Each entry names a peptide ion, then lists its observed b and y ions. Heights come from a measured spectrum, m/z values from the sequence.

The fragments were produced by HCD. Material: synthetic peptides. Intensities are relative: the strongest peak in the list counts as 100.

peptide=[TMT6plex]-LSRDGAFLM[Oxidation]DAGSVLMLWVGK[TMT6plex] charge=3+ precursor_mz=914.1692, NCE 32
1389.812   7% "y11"
1351.688   5% "b10"
1318.775   5% "y10"
1174.722   7% "y8"
1154.605   2% "b19^2"
1105.071   5% "b18^2"
1089.625   5% "b8"
1075.654   25% "y7"
1012.031   23% "b17^2"
976.541   7% "b7"
962.569   34% "y6"
955.489   39% "b16^2"
889.969   59% "b15^2"
833.427   41% "b14^2"
831.529   48% "y5"
783.893   39% "b13^2"
740.377   9% "b12^2"
718.445   89% "y4"
711.866   9% "b11^2"
701.414   9% "b4"
676.348   32% "b10^2"
618.834   5% "b9^2"
545.316   7% "b8^2"
532.366   80% "y3"
488.774   5% "b7^2"
433.297   100% "y2"
376.276   27% "y1"
351.211   14% "b4^2"
343.254   7% "b1"

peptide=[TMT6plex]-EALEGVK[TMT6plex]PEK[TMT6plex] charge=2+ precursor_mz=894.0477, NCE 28
1428.883   13% "y9"
1411.820   19% "b9"
1357.846   8% "y8"
1244.761   21% "y7"
1185.724   59% "b7"
1115.719   45% "y6"
959.629   44% "y4"
828.466   43% "b6"
729.398   12% "b5"
714.945   36% "y9^2"
706.414   28% "b9^2"
679.426   13% "y8^2"
672.377   71% "b4"
622.884   11% "y7^2"
602.371   100% "y3"
593.366   28% "b7^2"
558.363   43% "y6^2"
543.334   43% "b3"
430.250   29% "b2"
376.276   39% "y1"
359.213   24% "b1"

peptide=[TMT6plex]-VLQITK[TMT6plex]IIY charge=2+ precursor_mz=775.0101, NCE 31
1220.782   27% "y8"
1107.698   16% "y7"
979.639   12% "y6"
866.555   18% "y5"
784.513   7% "b5"
765.507   10% "y4"
684.473   100% "b8^2"
683.465   14% "b4"
627.931   77% "b7^2"
571.389   41% "b6^2"
570.381   20% "b3"
442.323   16% "b2"
329.239   28% "b1"

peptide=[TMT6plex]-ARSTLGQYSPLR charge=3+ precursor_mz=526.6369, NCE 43
1121.595   9% "y10"
1034.563   5% "y9"
943.552   17% "b7"
933.515   9% "y8"
820.431   29% "y7"
815.494   14% "b6"
763.410   8% "y6"
645.388   4% "b4"
635.351   24% "y5"
597.327   8% "b9^2"
553.811   17% "b8^2"
472.288   100% "y4"
457.308   3% "b2"
408.250   20% "b6^2"
385.256   29% "y3"
379.740   5% "b5^2"
323.198   5% "b4^2"
301.207   15% "b1"
288.203   7% "y2"
272.674   4% "b3^2"
229.158   20% "b2^2"
193.132   6% "y3^2"
175.119   95% "y1"

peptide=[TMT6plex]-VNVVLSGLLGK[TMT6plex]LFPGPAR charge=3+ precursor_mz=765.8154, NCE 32
1655.021   3% "y14"
1541.937   5% "y13"
1454.905   3% "y12"
1284.799   7% "y10"
1181.745   2% "b10"
1171.715   22% "y9"
1124.724   8% "b9"
1114.693   5% "y8"
1061.164   31% "b17^2"
1011.640   16% "b8"
984.104   75% "y17^2"
977.119   10% "b15^2"
927.082   13% "y16^2"
900.082   100% "b13^2"
898.556   22% "b7"
877.548   34% "y15^2"
841.534   9% "b6"
828.014   28% "y14^2"
826.547   48% "b12^2"
771.472   19% "y13^2"
770.005   32% "b11^2"
757.436   16% "y7"
754.502   17% "b5"
727.956   15% "y12^2"
699.445   6% "y11^2"
644.352   24% "y6"
642.903   16% "y10^2"
641.418   24% "b4"
586.361   22% "y9^2"
557.850   7% "y8^2"
542.350   23% "b3"
497.283   43% "y5"
443.282   12% "b2"
400.230   5% "y4"
343.209   3% "y3"
329.239   36% "b1"
175.119   26% "y1"

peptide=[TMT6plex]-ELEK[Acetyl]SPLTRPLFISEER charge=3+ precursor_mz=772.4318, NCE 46
1068.614   4% "b7"
990.525   34% "y8"
893.473   4% "y7"
858.477   40% "b5"
841.988   6% "b12^2"
780.389   12% "y6"
771.445   38% "b4"
768.453   7% "b11^2"
729.409   5% "y12^2"
711.911   4% "b10^2"
663.385   4% "b9^2"
633.320   10% "y5"
601.339   57% "b3"
520.236   9% "y4"
472.297   34% "b2"
433.204   6% "y3"
429.742   7% "b5^2"
359.213   78% "b1"
304.162   79% "y2"
175.119   100% "y1"

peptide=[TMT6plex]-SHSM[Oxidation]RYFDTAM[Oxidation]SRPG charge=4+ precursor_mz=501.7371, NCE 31
775.840   4% "y13^2"
735.345   9% "y7"
721.340   33% "b10^2"
685.822   64% "b9^2"
635.298   74% "b8^2"
634.298   20% "y6"
611.285   3% "b13^3"
577.784   4% "b7^2"
563.261   100% "y5"
481.229   31% "b10^3"
457.550   32% "b9^3"
454.261   9% "b2"
423.868   46% "b8^3"
416.225   74% "y4"
385.525   5% "b7^3"
329.193   9% "y3"
317.652   8% "y6^2"
282.134   9% "y5^2"
271.150   4% "b3^2"
227.634   14% "b2^2"
173.092   17% "y2"

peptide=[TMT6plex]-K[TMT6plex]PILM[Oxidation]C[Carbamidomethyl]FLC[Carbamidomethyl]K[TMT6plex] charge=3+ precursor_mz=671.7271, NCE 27
739.437   100% "b8^2"
682.895   100% "b7^2"
649.390   100% "y3"
609.361   50% "b6^2"
536.306   100% "y2"
529.346   50% "b5^2"
455.828   50% "b4^2"
376.276   50% "y1"

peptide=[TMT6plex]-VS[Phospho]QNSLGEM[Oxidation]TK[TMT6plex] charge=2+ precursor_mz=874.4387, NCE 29
1252.641   8% "y9"
1124.582   10% "y8"
1010.539   7% "y7"
995.476   2% "b7"
938.455   2% "b6"
923.507   6% "y6"
810.423   100% "y5"
753.401   4% "y4"
738.339   8% "b4"
496.237   9% "b2"
477.323   16% "y2"
376.276   34% "y1"
329.239   38% "b1"

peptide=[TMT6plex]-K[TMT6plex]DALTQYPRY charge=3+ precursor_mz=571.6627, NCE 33
1126.553   2% "y9"
1011.526   16% "y8"
940.489   5% "y7"
827.405   10% "y6"
726.357   5% "y5"
688.403   2% "b8^2"
639.877   27% "b7^2"
598.298   6% "y4"
558.345   49% "b6^2"
494.316   13% "b5^2"
443.792   20% "b4^2"
435.235   9% "y3"
387.250   19% "b3^2"
351.731   100% "b2^2"
294.218   7% "b1^2"
182.081   4% "y1"

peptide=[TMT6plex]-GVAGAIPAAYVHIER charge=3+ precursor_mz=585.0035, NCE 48
1055.563   7% "y9"
958.510   7% "y8"
887.473   8% "y7"
866.530   1% "b8"
816.436   7% "y6"
698.440   14% "b6"
653.373   10% "y5"
585.356   71% "b5"
554.305   14% "y4"
514.319   100% "b4"
457.297   34% "b3"
417.246   10% "y3"
386.260   23% "b2"
327.190   1% "y5^2"
304.162   6% "y2"
287.192   16% "b1"
277.656   7% "y4^2"
175.119   24% "y1"